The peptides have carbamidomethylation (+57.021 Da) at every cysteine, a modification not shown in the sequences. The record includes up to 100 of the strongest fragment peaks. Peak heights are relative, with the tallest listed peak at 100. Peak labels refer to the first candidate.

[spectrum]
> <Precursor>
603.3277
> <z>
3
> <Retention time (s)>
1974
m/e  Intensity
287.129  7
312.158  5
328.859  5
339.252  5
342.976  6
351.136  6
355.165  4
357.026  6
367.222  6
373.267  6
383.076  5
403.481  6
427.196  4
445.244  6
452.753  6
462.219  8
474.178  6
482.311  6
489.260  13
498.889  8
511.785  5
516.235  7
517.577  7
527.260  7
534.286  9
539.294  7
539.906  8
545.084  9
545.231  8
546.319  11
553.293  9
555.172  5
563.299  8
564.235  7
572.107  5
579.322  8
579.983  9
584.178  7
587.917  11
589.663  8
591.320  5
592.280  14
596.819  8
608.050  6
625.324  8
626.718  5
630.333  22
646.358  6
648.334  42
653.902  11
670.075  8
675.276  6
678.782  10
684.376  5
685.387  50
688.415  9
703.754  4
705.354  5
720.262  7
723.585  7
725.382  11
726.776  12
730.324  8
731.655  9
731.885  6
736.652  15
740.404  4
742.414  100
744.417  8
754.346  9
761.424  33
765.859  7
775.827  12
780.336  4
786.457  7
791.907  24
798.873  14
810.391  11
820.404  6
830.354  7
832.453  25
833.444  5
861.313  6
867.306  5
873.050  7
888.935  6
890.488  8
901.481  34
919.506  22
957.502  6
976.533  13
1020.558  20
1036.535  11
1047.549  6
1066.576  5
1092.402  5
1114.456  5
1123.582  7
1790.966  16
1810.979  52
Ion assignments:
mz,ion
489.260,y4
685.387,y6
742.414,y7
445.244,y8^2+
1047.549,y10
591.320,b5
648.334,b6
761.424,b7
832.453,b8
919.506,b9
1066.576,b10
1123.582,b11
725.382,y7-17
630.333,b6-18
901.481,b9-18
553.293,b11-18^2+
312.158,internal-PVD
Suggested sequence: KFDSIGIASFGPVDLNK
Posterior probability: 0.99
Other contenders: none
Formula: C83H130N20O25
Theoretical neutral mass: 1806.9516 Da
Explained intensity: 36%
Backbone bonds with an ion: 8 of 16
Protein match: fructokinase (AM587_10015430, W2K2V3)
Precursor neutral mass: 1806.961 Da
Residues the ladder does not order: K1-I5, P12-V13, D14-K17

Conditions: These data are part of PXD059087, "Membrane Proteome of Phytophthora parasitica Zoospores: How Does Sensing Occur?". Sampled organism(s): Phytophthora nicotianae. Recorded for this sample: material: zoospore flagella membrane fraction; time: zoospore stage; medium: V8 liquid medium, then 2% water agar for 7 days, zoospores released in water; extract: membrane-enriched (Mem-PER), SDS-PAGE gel band in-gel tryptic digest. The digest was prepared with trypsin. The experiment used timsTOF Pro as its mass spectrometer.